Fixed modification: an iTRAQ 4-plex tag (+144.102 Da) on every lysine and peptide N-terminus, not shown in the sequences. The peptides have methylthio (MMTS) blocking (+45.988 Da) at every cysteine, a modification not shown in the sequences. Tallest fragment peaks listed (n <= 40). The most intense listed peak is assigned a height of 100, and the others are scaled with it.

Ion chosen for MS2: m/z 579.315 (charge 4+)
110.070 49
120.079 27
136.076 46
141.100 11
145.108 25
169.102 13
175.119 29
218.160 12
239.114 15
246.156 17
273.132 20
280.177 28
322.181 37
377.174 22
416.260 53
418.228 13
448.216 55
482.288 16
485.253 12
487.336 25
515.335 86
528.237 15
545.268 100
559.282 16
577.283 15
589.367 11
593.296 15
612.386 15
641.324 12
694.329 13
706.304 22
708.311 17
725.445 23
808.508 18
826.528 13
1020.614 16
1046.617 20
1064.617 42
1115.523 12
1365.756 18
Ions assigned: 110.070 -> Imm-H, 136.076 -> Imm-Y, 145.108 -> whole tag, 175.119 -> y1, 218.160 -> a1, 239.114 -> int. TH, 246.156 -> b1, 273.132 -> y5(2+), 377.174 -> y3, 416.260 -> b3, 448.216 -> y4, 482.288 -> b8(2+), 487.336 -> a4, 515.335 -> b4, 528.237 -> y5-17, 545.268 -> y5, 589.367 -> b10(2+), 612.386 -> b5, 808.508 -> b7-18, 826.528 -> b7, 1046.617 -> b9-18, 1064.617 -> b9, 1365.756 -> b12
Candidate: TLGVPITHTLMGLGAYPASDR [0.99]
Modifications: only the fixed ones; Molecular formula: C100[13C]3H168N27[15N]O30S; Calculated mass: 2313.2273 Da; Explained intensity: 71%; Protein: Acetolactate synthase (ilvB, B7J641); Taxon: Acidithiobacillus ferrooxidans; Observed mass: 2313.231 Da; Stretches of unproven order: L2-G3, I6-T7, M11-G12, L13-Y16, S19-D20

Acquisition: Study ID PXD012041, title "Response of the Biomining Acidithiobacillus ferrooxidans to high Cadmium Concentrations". Species sampled: Acidithiobacillus ferrooxidans ATCC 53993. Conditions of this sample: strain: ATCC 53993; material: cells; itraq mix: control (114), adapted to 100 mM CdSO4 (115), 60 min shock in 75 mM CdSO4 (116). Enzyme: trypsin. Acquired on TripleTOF 5600.